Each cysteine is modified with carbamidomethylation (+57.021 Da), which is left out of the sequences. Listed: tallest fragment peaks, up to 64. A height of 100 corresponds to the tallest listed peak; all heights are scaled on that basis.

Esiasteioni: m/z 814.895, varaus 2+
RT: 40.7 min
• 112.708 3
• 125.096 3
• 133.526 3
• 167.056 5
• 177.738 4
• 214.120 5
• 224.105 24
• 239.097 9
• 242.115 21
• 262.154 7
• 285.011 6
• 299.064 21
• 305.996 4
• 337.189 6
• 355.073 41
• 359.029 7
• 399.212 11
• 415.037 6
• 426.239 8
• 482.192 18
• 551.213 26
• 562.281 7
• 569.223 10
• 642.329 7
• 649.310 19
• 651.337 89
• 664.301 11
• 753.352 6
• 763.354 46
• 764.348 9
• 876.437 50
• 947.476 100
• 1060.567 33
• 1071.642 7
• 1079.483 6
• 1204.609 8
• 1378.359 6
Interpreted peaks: 262.154 is y2 +SR, 399.212 is y3 +H, 562.281 is y4 +Y, 649.310 is y5 +S, 763.354 is y6 +N, 876.437 is y7 +L, 947.476 is y8 +A, 1060.567 is y9 +I, 1204.609 is y11 +GS, 651.337 is y12++ +P, 482.192 is b5, 569.223 is b6 +S, 753.352 is b8 +IA, 642.329 is y12-H2O++, 551.213 is b6-H2O, 664.301 is b7-H2O, 224.105 is internal PGS-H2O, 242.115 is internal PGS, 426.239 is internal PGSIA
Call: (pyro)-QSEPGSIALNSYHSR (confidence 99%)
Modifications: cyclisation to pyroglutamate on the N-terminus | Formula: C69H105N21O25 | Calculated mass: 1627.7590 Da | Matched intensity: 77% | Protein: Interferon gamma receptor 1 (IFNGR1, P15260) | Location: 386-400 | Species: Homo sapiens | Precursor neutral mass: 1627.775 Da | Order taken from the database: Q1-E3, S14-R15

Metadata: organism=Homo sapiens. Fragmentation mode: HCD.